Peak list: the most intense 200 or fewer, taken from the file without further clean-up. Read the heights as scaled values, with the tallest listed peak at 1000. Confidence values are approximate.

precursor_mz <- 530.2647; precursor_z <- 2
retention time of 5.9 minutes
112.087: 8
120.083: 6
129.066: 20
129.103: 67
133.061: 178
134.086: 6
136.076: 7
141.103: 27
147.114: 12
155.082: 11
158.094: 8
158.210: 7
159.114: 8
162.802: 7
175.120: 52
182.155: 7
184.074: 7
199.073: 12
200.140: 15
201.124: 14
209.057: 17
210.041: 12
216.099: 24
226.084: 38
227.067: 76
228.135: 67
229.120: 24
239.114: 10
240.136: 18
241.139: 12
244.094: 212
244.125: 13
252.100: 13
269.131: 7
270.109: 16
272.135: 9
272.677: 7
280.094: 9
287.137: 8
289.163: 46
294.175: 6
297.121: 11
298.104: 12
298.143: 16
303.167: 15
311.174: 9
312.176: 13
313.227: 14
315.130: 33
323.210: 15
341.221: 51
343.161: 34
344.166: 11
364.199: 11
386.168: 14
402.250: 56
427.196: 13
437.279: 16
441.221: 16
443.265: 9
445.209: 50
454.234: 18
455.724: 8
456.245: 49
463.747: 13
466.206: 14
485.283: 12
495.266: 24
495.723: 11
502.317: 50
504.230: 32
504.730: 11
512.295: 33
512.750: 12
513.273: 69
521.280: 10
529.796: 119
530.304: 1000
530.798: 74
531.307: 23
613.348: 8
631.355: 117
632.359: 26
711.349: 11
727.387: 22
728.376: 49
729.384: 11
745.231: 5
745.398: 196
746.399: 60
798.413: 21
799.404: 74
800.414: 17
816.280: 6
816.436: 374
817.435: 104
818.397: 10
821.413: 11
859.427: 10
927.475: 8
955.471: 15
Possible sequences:
#1 DQANTQLNR | firm, 99%
Mods: none
Elemental formula: C41H70N16O17
Cleavages seen: 6 of 8
From protein: Histidine biosynthesis bifunctional protein HisIE (hisI, A0A8S0WQ58)
Position in protein: 4-12
Taxon: Acididesulfobacillus acetoxydans
Order not shown by the fragments: D1-Q2, T5-Q6
Assignments:
* 112.087 = R-17 immonium
* 158.094 = y1-17
* 175.120 = y1
* 200.140 = internal-LN-28
* 216.099 = a2
* 226.084 = b2-18
* 227.067 = b2-17
* 228.135 = internal-LN
* 244.094 = b2
* 272.135 = y2-17
* 287.137 = a3
* 289.163 = y2
* 297.121 = b3-18
* 298.104 = b3-17
* 315.130 = b3
* 364.199 = y6-18(2+)
* 402.250 = y3
* 463.747 = y8-18(2+)
* 512.295 = y4-18
* 613.348 = y5-18
* 631.355 = y5
* 632.359 = y5 isotope
* 727.387 = y6-18
* 728.376 = y6-17
* 729.384 = y6-17 isotope
* 745.398 = y6
* 746.399 = y6 isotope
* 799.404 = y7-17
* 800.414 = y7-17 isotope
* 816.436 = y7
* 817.435 = y7 isotope
* 927.475 = y8-17

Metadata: Sample species: Acididesulfobacillus acetoxydans. Sample conditions: strain: DSM 29876; material: cells; medium: anoxic basal medium with glycerol and yeast extract; time: mid-exponential phase; treatment: sulfate as electron acceptor (20 mM sulfate). Digestion protease: trypsin. The spectra come from Orbitrap Exploris 480, and fragmentation was by HCD.